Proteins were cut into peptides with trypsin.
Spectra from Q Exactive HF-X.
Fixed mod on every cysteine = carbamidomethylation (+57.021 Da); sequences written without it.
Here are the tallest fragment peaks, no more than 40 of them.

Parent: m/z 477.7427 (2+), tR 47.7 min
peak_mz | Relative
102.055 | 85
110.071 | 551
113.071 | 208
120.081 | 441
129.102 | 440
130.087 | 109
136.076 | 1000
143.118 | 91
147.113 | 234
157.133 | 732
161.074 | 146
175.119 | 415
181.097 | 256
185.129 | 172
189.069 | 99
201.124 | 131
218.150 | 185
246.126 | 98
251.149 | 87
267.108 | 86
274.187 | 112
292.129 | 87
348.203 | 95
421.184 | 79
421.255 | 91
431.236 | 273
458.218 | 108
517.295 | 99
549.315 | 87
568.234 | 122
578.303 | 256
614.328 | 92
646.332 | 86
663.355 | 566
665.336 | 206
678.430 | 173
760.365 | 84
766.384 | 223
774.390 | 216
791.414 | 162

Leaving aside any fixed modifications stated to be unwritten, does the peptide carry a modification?
No modifications to list.

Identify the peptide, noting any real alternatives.
YQNQFVR, very strong

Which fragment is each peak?
m/z 136.076: Imm-Y
m/z 663.355: y5
m/z 120.081: Imm-F
m/z 175.119: y1
m/z 774.390: y6-NH3
m/z 791.414: y6
m/z 274.187: y2
m/z 421.255: y3
m/z 292.129: b2
m/z 549.315: y4
m/z 646.332: y5-NH3

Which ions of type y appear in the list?
y1, y2, y3, y4, y5 and y6.

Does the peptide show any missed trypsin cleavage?
None present.

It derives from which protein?
Apple domain-containing protein (DPMN_082528, A0A9D4BA84, Dreissena polymorpha), residues 511 to 517 (other genes whose proteins hold it: 3).